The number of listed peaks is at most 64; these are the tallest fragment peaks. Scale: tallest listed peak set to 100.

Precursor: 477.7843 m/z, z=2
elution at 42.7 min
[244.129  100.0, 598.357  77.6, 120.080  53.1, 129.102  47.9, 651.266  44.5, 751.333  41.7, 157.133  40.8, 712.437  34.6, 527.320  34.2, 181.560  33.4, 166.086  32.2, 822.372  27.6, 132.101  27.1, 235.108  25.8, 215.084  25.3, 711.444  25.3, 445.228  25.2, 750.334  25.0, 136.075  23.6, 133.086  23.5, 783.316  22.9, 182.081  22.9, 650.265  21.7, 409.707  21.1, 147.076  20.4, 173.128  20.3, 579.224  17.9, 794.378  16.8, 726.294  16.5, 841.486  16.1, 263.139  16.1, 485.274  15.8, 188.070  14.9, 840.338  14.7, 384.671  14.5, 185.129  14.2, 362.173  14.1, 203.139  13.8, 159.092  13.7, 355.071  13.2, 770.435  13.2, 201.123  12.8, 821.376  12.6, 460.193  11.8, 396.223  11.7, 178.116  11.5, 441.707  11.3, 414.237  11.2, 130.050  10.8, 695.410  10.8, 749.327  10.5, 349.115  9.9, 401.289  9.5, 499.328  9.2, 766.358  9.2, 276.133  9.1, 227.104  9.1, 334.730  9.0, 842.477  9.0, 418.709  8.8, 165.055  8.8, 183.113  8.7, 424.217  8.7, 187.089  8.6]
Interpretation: LAGDKLLPQ 99%
Theoretical neutral mass: 953.5546 Da | Mass error: -0.6 ppm | Bond coverage: 6 of 8 | Precursor neutral mass: 953.554 Da | Termini: one end was not made by the enzyme
Peaks accounted for: [(244.129, "y_2"), (598.357, "b_6"), (157.133, "a_2"), (711.444, "b_7"), (147.076, "y_1"), (841.486, "y_8"), (485.274, "b_5"), (185.129, "b_2"), (770.435, "y_7"), (414.237, "int(GDKL)"), (130.050, "y_1-NH3"), (695.410, "y_6-H2O"), (227.104, "y_2-NH3")]

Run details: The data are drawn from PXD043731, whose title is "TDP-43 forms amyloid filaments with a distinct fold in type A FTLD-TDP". Species of origin: Homo sapiens. Protease: chymotrypsin. Acquisition details: instrument Orbitrap Eclipse, fragmentation HCD.